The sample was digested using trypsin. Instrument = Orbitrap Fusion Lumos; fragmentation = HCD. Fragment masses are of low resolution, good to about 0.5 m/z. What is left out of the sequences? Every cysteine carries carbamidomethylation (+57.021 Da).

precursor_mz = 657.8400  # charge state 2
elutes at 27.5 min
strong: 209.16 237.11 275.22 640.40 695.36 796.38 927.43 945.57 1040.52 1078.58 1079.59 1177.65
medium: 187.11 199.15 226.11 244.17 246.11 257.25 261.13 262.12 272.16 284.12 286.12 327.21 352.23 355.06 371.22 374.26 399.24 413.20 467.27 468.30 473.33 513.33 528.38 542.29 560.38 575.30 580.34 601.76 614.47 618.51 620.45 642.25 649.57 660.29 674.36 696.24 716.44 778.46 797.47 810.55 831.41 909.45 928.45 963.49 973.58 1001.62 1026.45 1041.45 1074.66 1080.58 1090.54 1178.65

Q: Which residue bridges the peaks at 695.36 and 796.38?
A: The observed gap, 101.02, agrees with the residue mass of threonine (T), 101.05.

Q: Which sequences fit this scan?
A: HVDDLDTMIKK 0.99

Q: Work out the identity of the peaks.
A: 209.16 a2+ | 237.11 b2+ | 257.25 y2-H2O+ | 275.22 y2+ | 352.23 b3+ | 467.27 b4+ | 580.34 b5+ | 620.45 y5+ | 695.36 b6+ | 696.24 b6+ isotope | 778.46 b7-H2O+ | 796.38 b7+ | 797.47 b7+ isotope | 909.45 b8-H2O+ | 927.43 b8+ | 928.45 b8+ isotope | 963.49 y8+ | 1040.52 b9+ | 1041.45 b9+ isotope | 1078.58 y9+ | 1079.59 y9+ isotope | 1177.65 y10+ | 1178.65 y10+ isotope

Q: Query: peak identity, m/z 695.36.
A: m/z 695.36 is assigned as b6+, that is, the first 6 residues (HVDDLD), charge 1+.

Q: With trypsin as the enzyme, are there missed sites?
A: Cleavage was missed after K10, for a total of 1.

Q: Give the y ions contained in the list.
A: y2, y5, y8, y9 and y10.